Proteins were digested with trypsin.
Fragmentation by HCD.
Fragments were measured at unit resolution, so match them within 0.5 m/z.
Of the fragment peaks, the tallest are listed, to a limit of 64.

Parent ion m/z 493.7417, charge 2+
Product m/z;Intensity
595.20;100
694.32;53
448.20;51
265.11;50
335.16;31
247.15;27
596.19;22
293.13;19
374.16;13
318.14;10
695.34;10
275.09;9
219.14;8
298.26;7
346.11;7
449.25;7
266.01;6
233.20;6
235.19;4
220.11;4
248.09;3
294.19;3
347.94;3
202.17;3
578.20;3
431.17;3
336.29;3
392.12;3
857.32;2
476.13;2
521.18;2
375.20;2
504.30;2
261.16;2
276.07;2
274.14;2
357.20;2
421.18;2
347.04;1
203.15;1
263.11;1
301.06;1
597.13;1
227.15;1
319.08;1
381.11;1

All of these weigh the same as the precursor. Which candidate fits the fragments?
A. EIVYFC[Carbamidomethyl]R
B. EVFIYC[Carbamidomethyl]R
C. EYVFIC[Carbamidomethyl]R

Which one? C, EYVFIC[Carbamidomethyl]R. Counting the matched b and y ions gives 2 for A, 2 for B and 9 for C.

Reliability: 99%
Ion assignments:
* 335.16 = y2
* 448.20 = y3
* 595.20 = y4
* 298.26 = y4(2+)
* 694.32 = y5
* 857.32 = y6
* 293.13 = b2
* 392.12 = b3
* 318.14 = y2-NH3
* 431.17 = y3-NH3
* 578.20 = y4-NH3
* 275.09 = b2-H2O
* 374.16 = b3-H2O
* 521.18 = b4-H2O
* 265.11 = a2
* 375.20 = b3-H2O+i
* 449.25 = y3+i
* 596.19 = y4+i
* 695.34 = y5+i